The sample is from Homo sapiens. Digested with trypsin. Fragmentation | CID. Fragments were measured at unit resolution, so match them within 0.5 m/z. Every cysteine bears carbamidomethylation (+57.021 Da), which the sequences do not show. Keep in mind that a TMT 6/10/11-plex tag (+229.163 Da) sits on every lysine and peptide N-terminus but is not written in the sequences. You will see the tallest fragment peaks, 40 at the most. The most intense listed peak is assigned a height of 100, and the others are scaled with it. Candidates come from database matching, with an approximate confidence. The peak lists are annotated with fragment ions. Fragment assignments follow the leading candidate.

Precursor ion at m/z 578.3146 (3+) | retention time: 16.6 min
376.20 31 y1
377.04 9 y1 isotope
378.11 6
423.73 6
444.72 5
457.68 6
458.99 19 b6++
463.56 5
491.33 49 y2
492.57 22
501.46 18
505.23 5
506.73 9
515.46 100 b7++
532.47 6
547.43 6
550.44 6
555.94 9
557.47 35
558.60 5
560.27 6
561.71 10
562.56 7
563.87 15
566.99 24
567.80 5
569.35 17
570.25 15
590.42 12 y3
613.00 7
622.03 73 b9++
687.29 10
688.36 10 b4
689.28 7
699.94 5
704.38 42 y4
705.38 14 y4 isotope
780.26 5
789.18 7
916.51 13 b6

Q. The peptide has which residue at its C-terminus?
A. The residue is lysine (K).

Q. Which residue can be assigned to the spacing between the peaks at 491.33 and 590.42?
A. The separation is 99.09, consistent with valine (V) at residue mass 99.07.

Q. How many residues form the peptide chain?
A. Peptide length = 11 residues.

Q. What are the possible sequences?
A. M[Oxidation]DPVNNINVDK, 0.99